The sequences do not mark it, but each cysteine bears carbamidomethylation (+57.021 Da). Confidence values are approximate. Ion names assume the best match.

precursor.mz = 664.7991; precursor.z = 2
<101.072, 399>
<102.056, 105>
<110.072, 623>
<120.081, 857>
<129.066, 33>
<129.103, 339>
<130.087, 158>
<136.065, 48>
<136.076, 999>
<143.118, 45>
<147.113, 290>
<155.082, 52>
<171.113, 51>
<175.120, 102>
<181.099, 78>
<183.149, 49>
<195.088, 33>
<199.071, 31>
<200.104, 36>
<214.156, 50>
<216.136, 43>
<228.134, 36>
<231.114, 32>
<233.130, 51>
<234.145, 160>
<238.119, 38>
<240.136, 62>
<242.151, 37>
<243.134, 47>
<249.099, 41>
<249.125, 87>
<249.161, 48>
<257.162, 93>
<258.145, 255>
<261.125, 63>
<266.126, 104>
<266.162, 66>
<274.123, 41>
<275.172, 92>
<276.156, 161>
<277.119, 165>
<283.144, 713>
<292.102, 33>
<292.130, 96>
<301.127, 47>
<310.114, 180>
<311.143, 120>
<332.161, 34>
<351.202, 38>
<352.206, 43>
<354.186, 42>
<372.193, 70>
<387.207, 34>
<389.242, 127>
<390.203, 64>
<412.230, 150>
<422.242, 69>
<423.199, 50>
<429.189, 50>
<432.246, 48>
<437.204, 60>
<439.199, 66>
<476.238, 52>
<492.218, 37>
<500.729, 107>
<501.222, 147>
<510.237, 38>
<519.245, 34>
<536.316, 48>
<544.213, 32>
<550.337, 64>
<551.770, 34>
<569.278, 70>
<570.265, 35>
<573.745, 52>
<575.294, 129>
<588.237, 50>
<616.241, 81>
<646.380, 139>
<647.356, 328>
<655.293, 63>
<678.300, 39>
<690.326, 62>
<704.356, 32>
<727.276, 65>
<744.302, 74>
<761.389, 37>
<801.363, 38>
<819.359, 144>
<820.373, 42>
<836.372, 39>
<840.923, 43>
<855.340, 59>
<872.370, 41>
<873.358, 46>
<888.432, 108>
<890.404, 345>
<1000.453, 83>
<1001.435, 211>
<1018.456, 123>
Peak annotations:
| m/z | ion |
|---|---|
| 147.113 | y1 +K |
| 275.172 | y2 +Q |
| 412.230 | y3 +H |
| 575.294 | y4 +Y |
| 690.326 | y5 +D |
| 819.359 | y6 +E |
| 890.404 | y7 +A |
| 1018.456 | y8 +Q |
| 311.143 | b2 +FY |
| 439.199 | b3 +Q |
| 510.237 | b4 +A |
| 129.103 | y1-H2O |
| 130.087 | y1-NH3 |
| 257.162 | y2-H2O |
| 258.145 | y2-NH3 |
| 801.363 | y6-H2O |
| 873.358 | y7-NH3 |
| 1000.453 | y8-H2O |
| 1001.435 | y8-NH3 |
| 500.729 | y8-H2O^2+ |
| 501.222 | y8-NH3^2+ |
| 492.218 | b4-H2O |
| 283.144 | a2 |
| 200.104 | int. QA |
| 266.126 | int. HQ |
| 292.130 | int. YQ |
| 429.189 | int. YHQ |
| 544.213 | int. DYHQ |
| 101.072 | imm. Q |
| 102.056 | imm. E |
| 110.072 | imm. H |
| 120.081 | imm. F |
| 136.076 | imm. Y |
Peptide call: FYQAEDYHQK
Assignment confidence: secure
Mods: none; Molecular formula: C61H81N15O19; Monoisotopic mass: 1327.5833 Da; Share of listed intensity explained: 62%; Cleavages seen: 8 of 9; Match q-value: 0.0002; Neutral mass: 1327.584 Da
Probably mixed in: DGHLFEHHKPLEEGESK, charge 3, m/z 663.65; its peaks: y2 234.145, b3 310.114, b4 423.199, b5 570.265, y6 678.300, b7 836.372, y8 888.432

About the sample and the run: The digest was prepared with trypsin. Precursor fragmentation: HCD.